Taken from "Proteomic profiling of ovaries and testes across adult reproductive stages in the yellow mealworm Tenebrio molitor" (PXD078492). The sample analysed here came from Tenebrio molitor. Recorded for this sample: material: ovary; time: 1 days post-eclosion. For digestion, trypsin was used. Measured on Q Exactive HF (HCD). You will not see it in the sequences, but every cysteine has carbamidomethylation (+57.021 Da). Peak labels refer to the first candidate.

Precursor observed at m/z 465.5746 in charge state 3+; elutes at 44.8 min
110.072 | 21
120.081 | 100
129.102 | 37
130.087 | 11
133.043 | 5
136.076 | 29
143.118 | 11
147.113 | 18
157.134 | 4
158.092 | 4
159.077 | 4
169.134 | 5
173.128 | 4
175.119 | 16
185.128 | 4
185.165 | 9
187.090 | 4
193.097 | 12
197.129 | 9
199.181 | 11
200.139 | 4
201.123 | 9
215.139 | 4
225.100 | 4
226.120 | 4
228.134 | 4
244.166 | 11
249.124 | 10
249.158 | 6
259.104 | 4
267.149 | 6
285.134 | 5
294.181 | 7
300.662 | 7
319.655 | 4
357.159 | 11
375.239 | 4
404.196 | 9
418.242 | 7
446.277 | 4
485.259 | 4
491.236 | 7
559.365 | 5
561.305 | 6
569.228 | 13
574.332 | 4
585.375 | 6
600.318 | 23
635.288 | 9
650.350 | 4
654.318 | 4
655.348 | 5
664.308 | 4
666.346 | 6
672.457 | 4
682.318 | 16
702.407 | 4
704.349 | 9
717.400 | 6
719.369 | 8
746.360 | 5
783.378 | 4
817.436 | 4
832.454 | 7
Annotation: 147.113 y1+ +K, 244.166 y2+ +P, 404.196 y3+ +C, 600.318 y5+ +PV, 300.662 y5++, 225.100 b2+ +HS, 569.228 b5+ +QSE, 682.318 b6+ +L, 129.102 y1-H2O+, 130.087 y1-NH3+, 664.308 b6-H2O+, 654.318 a6+, 357.159 int. PVC, 110.072 imm. H, 133.043 imm. C(cam)
Interpretation: HSQSELIPVCPK
Certainty: 99%
Runners-up: none found
Modifications: only the fixed ones; Calculated monoisotopic mass: 1393.7024 Da; Intensity explained: 32%; Bond coverage: 7 of 11; Protein's organism: Tenebrio molitor; Observed mass: 1393.702 Da; Residues whose order the peaks leave open: H1-S2, Q3-E5, P8-V9